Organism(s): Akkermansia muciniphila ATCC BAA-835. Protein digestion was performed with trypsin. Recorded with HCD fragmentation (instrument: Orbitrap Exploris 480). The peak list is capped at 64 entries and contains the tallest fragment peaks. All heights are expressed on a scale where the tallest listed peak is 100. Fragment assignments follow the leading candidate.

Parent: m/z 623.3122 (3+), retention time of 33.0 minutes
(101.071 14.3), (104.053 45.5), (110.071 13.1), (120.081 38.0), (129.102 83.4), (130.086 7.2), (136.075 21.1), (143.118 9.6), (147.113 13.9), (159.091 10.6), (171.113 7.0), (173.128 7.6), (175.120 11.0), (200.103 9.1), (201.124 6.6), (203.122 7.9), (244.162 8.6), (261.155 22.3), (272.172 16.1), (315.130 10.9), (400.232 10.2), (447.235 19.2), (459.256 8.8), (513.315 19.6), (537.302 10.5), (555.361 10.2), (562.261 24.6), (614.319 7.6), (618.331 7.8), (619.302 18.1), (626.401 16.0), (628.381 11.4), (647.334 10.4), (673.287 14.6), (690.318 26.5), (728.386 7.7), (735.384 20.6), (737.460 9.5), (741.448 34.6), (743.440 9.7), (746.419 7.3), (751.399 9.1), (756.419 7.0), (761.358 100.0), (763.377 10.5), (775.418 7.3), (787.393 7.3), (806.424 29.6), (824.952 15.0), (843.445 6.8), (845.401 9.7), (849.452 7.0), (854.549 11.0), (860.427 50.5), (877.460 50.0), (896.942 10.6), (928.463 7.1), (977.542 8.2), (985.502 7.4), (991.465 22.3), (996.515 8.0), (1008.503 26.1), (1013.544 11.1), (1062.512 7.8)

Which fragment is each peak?
101.071: imm(Q); 104.053: imm(M); 129.102: y(1)-H2O; 130.086: y(1)-NH3; 136.075: imm(Y); 143.118: int(LG-CO); 147.113: y(1); 159.091: imm(W); 171.113: int(LG); 200.103: int(AQ); 261.155: y(2); 315.130: int(AQD); 447.235: y(3); 562.261: y(4); 690.318: y(5); 735.384: b(7); 761.358: y(6); 806.424: b(8); 860.427: y(7); 877.460: b(9); 991.465: y(8); 1008.503: b(10); 1062.512: y(9)

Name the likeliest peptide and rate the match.
MKYALGAAAMVAQDWNK (almost certain, 99%)

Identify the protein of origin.
Tetratricopeptide repeat protein (Amuc_0543, B2UP11), residues 198 to 214.